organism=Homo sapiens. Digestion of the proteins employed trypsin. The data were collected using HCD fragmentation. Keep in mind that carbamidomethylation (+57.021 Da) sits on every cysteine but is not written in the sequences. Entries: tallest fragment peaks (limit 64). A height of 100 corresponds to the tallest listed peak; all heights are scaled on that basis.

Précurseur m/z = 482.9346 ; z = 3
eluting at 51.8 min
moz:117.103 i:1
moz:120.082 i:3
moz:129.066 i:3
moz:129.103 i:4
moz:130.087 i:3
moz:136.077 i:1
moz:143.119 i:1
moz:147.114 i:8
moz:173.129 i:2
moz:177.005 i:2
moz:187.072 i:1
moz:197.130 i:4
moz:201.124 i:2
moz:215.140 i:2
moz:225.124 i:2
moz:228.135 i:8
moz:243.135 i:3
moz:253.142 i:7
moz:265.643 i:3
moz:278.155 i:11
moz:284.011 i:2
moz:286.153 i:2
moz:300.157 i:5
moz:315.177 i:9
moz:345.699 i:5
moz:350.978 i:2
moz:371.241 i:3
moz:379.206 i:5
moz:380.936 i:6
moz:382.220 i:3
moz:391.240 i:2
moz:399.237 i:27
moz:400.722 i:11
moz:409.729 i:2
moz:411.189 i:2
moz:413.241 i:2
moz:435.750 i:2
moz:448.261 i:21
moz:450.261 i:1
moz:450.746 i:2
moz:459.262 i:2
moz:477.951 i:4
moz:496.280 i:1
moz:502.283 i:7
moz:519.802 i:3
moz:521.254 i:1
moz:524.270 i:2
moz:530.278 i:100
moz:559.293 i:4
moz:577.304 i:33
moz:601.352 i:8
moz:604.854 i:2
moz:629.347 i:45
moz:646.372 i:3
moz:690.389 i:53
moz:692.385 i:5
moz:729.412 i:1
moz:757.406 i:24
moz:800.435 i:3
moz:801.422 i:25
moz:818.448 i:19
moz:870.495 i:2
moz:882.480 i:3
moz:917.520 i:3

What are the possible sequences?
RELMVQLEGLMK
Confidence in the match: confident
Not ruled out: none

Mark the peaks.
129.103 [y1-H2O], 130.087 [y1-NH3], 147.114 [y1], 187.072 [internal EG], 215.140 [internal EL-CO], 225.124 [internal EL-H2O], 228.135 [internal VQ], 243.135 [internal EL], 265.643 [b4^2], 278.155 [y2], 286.153 [b2], 300.157 [internal LEG], 315.177 [b5^2], 345.699 [y6^2], 371.241 [a3], 379.206 [b6^2], 391.240 [y3], 399.237 [b3], 400.722 [y7-H2O^2], 409.729 [y7^2], 413.241 [internal LEGL], 435.750 [b7^2], 448.261 [y4], 450.261 [y8-H2O^2], 450.746 [y8-NH3^2], 459.262 [y8^2], 502.283 [a4], 530.278 [b4], 559.293 [y5-H2O], 577.304 [y5], 601.352 [a5], 629.347 [b5], 690.389 [y6], 729.412 [a6], 757.406 [b6], 800.435 [y7-H2O], 801.422 [y7-NH3], 818.448 [y7], 870.495 [b7], 917.520 [y8]